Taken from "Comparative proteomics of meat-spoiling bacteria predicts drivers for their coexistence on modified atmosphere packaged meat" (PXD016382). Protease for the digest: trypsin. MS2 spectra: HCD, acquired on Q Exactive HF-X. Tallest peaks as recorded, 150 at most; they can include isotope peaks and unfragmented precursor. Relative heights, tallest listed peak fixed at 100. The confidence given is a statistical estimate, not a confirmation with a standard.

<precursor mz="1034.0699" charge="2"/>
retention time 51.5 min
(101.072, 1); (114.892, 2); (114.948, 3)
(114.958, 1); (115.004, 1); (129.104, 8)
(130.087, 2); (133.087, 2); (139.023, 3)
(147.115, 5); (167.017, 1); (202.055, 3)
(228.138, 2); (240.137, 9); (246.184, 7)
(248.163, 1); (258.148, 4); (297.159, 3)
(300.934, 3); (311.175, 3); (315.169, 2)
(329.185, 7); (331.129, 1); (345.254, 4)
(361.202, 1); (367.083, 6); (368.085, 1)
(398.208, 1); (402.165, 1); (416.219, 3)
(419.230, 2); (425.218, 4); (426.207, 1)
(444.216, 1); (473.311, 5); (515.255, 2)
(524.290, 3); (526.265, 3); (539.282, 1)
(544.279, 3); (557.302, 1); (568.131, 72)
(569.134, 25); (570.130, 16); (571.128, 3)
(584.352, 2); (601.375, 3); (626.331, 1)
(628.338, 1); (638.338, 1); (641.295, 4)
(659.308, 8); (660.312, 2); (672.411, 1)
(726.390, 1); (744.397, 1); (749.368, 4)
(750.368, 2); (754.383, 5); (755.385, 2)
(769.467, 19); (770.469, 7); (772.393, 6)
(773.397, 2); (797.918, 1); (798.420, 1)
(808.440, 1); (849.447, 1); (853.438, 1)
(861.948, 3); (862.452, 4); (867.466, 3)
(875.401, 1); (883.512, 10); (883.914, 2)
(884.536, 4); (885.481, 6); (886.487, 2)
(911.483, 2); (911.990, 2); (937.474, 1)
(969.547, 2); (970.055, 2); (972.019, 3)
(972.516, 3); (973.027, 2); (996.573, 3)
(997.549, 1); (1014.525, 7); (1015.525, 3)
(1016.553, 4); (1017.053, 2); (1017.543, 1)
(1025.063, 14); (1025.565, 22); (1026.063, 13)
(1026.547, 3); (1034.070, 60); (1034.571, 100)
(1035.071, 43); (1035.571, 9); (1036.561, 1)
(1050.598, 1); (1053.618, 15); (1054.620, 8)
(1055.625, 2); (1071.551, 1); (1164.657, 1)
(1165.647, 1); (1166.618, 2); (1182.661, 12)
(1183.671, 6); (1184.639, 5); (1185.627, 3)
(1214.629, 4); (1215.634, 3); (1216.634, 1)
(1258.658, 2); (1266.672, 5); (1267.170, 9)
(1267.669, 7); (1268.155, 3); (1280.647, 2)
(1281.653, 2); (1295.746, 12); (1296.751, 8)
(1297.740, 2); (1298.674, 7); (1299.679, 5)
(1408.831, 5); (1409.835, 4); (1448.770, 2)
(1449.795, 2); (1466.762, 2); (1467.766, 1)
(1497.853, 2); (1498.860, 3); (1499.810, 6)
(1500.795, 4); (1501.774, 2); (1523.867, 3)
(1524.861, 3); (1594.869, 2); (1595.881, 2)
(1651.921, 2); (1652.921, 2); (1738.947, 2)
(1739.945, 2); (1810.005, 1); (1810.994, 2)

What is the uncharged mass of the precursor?
The m/z less the proton mass (1.00728), all multiplied by 2, is 2066.125 Da.

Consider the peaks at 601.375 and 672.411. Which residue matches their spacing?
Measured gap 71.036 versus residue mass 71.037: a match to alanine (A).

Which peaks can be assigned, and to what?
147.115 y1 +K, 246.184 y2 +V, 345.254 y3 +V, 473.311 y4 +Q, 601.375 y5 +Q, 672.411 y6 +A, 769.467 y7 +P, 883.512 y8 +N, 1053.618 y10 +GL, 1182.661 y11 +E, 1295.746 y12 +L, 1408.831 y13 +I, 1523.867 y14 +D, 1651.921 y16 +GA, 1738.947 y17 +S, 1810.005 y18 +A, 969.547 y19++ +K, 258.148 b2 +EK, 329.185 b3 +A, 416.219 b4 +S, 544.279 b6 +GA, 659.308 b7 +D, 772.393 b8 +I, 885.481 b9 +L, 1014.525 b10 +E, 1071.551 b11 +G, 1184.639 b12 +L, 1298.674 b13 +N, 1466.762 b15 +PA, 797.918 b16++ +Q, 861.948 b17++ +Q, 911.483 b18++ +V, 129.104 y1-H2O, 130.087 y1-NH3, 584.352 y5-NH3, 1164.657 y11-H2O, 240.137 b2-H2O, 311.175 b3-H2O, 398.208 b4-H2O, 526.265 b6-H2O, 641.295 b7-H2O, 754.383 b8-H2O, 867.466 b9-H2O, 1166.618 b12-H2O, 1281.653 b13-NH3, 853.438 b17-NH3++, 744.397 a8, 1025.063 p-H2O++, 1025.565 p-NH3++, 1034.070 p++, 228.138 LN internal, 297.159 PAQ internal, 331.129 SGAD internal, 425.218 PAQQ internal, 524.290 PAQQV internal, 101.072 Imm-Q, 660.312 b7 iso1, 755.385 b8-H2O iso1, 770.469 y7 iso1, 773.397 b8 iso1, 798.420 b16++ iso1, 862.452 b17++ iso1, 886.487 b9 iso1, 911.990 b18++ iso1, 970.055 y19++ iso1, 1015.525 b10 iso1, 1026.063 p-NH3++ iso1, 1034.571 p++ iso1, 1035.071 p++ iso2, 1035.571 p++ iso3, 1054.620 y10 iso1, 1055.625 y10 iso2, 1183.671 y11 iso1, 1296.751 y12 iso1, 1299.679 b13 iso1, 1409.835 y13 iso1, 1467.766 b15 iso1, 1524.861 y14 iso1, 1652.921 y16 iso1, 1739.945 y17 iso1, 1810.994 y18 iso1

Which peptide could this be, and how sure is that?
EKASGADILEGLNPAQQVVK
Probability correct: 0.99